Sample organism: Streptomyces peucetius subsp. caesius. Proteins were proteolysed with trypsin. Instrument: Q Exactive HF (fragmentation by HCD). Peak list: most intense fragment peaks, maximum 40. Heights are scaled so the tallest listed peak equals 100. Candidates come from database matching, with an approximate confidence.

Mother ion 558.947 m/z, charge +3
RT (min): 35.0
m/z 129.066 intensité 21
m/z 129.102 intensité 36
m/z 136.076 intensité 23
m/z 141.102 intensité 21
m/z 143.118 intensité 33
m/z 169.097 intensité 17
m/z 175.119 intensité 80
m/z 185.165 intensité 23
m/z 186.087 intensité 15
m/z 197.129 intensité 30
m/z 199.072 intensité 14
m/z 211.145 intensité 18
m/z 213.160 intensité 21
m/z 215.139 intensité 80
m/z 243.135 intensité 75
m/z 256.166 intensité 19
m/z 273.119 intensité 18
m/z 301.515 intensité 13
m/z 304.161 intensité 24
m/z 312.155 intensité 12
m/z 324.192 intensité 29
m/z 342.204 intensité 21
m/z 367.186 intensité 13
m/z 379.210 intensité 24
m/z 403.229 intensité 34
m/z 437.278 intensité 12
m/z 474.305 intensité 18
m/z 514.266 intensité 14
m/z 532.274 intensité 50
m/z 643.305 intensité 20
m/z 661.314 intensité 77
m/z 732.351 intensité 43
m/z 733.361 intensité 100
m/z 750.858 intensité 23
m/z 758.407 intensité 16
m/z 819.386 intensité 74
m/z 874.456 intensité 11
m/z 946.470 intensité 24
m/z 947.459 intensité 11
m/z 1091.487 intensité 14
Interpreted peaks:
- y1, 175.119
- a2, 215.139
- y5, 661.314
- b2, 243.135
- y7, 819.386
- y4, 532.274
- y6, 732.351
- y3, 403.229
- b3-H2O, 324.192
- y2, 304.161
- int. IV-CO, 185.165
- b3, 342.204
- int. IV, 213.160
- y5-H2O, 643.305
- int. SGQ, 273.119
- int. GQ, 186.087
- y4-H2O, 514.266
- y10, 1091.487
- b4-H2O, 437.278
- y8, 947.459
Interpretation: EIVLESGQSAEEVER, probability 99%
PTMs: none
Theoretical neutral mass: 1673.8108 Da
Explained intensity: 60%
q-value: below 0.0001
Protein: DUF3107 domain-containing protein (OGH68_24140, A0ABY6IB80)
Residues: 13-27
Precursor neutral mass: 1673.819 Da
Order not shown by the fragments: E1-I2, L4-E5, S6-G7